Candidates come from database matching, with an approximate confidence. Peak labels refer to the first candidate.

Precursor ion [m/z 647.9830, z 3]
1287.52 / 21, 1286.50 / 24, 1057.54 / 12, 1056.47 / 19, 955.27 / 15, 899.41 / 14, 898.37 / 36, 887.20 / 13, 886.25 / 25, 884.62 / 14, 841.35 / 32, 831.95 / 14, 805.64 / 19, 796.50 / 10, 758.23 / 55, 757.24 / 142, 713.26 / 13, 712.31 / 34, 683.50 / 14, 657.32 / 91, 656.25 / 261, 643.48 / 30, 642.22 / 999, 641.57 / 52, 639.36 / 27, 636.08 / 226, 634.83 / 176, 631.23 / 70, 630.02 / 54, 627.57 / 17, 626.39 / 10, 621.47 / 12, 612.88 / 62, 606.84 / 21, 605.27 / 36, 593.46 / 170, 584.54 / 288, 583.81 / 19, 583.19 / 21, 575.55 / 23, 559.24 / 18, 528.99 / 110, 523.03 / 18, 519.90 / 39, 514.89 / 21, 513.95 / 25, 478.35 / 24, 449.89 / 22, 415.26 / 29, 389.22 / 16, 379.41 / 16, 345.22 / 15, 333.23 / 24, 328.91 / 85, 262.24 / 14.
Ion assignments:
y(6) 2+	328.91
y(3)	333.23
b(3)	415.26
b(9) 2+	478.35
b(10)-H2O 2+	519.90
b(10) 2+	528.99
y(5)	559.24
b(5)	583.19
b(11)-H2O 2+	584.54
b(11) 2+	593.46
y(12)-H2O 2+	606.84
b(12)-H2O 2+	634.83
precursor-H2O 3+	642.22
y(6)	656.25
y(6) iso1	657.32
b(6)	712.31
b(6) iso1	713.26
y(7)	757.24
y(7) iso1	758.23
b(16) 2+	841.35
y(8)	886.25
y(8) iso1	887.20
b(8)	898.37
b(8) iso1	899.41
b(10)	1056.47
b(10) iso1	1057.54
b(12)	1286.50
b(12) iso1	1287.52
Sequences that fit:
1. (+229.16)-GGAPAEGEGTETPPEASR 0.99
Mods: a TMT 6/10/11-plex tag on the N-terminus | Molecular formula: C77[13C]4H129N22[15N]O32 | Calculated monoisotopic mass: 1940.9279 Da | Matched intensity: 76% | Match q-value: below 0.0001 | Organism: Mus musculus | Order taken from the database: G1-A3, P4-A5, G7-E8, P14-E15, S17-R18

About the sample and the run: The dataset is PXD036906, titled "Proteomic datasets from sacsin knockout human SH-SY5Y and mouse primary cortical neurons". The analysed material came from Mus musculus. The peptides result from digestion with trypsin. Acquired with CID fragmentation. Expect fragment mass errors of up to 0.5 m/z.